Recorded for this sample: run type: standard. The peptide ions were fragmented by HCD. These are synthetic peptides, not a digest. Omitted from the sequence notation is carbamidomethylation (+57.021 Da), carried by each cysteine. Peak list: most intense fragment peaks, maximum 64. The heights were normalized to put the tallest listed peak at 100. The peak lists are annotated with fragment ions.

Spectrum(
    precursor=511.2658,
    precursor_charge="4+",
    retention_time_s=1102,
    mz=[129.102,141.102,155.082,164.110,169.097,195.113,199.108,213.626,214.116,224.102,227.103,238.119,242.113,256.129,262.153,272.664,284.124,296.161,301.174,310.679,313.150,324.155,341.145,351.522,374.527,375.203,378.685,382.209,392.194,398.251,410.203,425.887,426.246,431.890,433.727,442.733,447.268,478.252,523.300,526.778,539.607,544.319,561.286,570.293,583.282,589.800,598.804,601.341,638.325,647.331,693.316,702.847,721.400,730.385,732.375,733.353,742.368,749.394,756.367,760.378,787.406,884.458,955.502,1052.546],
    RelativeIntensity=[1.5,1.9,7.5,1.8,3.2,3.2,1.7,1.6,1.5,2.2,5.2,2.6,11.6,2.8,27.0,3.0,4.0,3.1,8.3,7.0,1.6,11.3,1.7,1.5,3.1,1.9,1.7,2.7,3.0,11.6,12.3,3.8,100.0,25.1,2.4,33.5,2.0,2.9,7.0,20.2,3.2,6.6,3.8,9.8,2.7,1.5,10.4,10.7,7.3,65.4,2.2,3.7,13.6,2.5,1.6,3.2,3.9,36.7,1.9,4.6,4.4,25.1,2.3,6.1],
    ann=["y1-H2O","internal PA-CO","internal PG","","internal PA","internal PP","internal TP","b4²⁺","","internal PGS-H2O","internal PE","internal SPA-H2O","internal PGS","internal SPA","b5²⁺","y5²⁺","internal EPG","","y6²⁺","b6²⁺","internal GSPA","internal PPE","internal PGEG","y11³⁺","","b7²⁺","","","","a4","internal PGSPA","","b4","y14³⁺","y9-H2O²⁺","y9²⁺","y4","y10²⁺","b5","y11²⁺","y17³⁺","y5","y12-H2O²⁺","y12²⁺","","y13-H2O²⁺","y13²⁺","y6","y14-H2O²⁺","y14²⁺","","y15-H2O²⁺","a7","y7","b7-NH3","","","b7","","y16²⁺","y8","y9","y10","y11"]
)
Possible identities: {"RTPAPPEPGSPAPGEGPSGRK": "99%"}
Modifications: none
Measured neutral mass: 2041.034 Da
Residues the ladder does not order: R1-A4, S18-K21